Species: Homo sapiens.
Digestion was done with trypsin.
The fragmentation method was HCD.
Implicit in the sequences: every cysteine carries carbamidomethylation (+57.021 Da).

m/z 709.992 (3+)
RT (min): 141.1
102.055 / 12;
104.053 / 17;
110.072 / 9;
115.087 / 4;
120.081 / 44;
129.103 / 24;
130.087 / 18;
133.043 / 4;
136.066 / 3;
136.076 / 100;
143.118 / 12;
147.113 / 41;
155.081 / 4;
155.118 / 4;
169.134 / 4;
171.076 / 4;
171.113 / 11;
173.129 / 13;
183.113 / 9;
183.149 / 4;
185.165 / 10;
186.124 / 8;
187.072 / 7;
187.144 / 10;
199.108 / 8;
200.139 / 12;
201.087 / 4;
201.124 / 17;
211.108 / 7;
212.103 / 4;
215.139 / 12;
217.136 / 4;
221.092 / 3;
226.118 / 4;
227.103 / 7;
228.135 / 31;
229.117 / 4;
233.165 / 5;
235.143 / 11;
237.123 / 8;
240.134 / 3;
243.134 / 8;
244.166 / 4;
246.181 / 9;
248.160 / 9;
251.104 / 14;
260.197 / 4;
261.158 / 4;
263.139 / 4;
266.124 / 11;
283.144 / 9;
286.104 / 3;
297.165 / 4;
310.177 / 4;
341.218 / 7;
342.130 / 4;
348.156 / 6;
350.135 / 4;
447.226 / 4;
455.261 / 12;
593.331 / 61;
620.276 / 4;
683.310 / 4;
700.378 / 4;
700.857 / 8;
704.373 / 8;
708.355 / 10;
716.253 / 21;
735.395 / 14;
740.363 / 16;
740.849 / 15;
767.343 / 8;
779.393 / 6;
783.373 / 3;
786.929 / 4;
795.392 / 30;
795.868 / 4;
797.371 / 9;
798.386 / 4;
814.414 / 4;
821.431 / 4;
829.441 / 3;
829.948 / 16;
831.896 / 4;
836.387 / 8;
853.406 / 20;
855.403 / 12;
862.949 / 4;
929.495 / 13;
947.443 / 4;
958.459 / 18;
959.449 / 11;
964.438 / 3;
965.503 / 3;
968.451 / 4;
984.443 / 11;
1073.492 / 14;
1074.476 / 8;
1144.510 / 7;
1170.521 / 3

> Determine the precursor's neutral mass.
M = (m/z − 1.00728) × 3 = 2126.954 Da.

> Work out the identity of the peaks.
102.055 [E immonium]; 104.053 [M immonium]; 129.103 [y(1)-H2O]; 130.087 [y(1)-NH3]; 136.076 [Y immonium]; 147.113 [y(1)]; 187.072 [int AD]; 199.108 [int PE-CO]; 200.139 [a(2)]; 211.108 [b(2)-NH3]; 212.103 [int NP]; 227.103 [int PE]; 228.135 [b(2)]; 235.143 [int YV-CO]; 246.181 [y(2)]; 251.104 [int YS]; 263.139 [int YV]; 297.165 [y(5)++]; 341.218 [b(3)]; 342.130 [int PED]; 348.156 [int PSY]; 350.135 [int ADY]; 447.226 [int PSYV]; 455.261 [b(4)]; 593.331 [y(5)]; 708.355 [y(6)]; 795.392 [y(7)]; 836.387 [b(8)-NH3]; 853.406 [b(8)]; 958.459 [y(8)]; 984.443 [b(9)]; 1073.492 [y(9)]; 1144.510 [y(10)]; 1170.521 [b(11)]

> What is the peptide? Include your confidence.
LNINPEDGMADYSDPSYVK
Confidence in the match: 0.99

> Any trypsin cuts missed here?
There are none.

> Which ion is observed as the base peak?
m/z 136.076 is labelled Y immonium, which refers to the immonium ion of tyrosine.

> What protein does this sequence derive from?
Cell division cycle 5-like protein (CDC5L, Q99459), residues 448 to 466.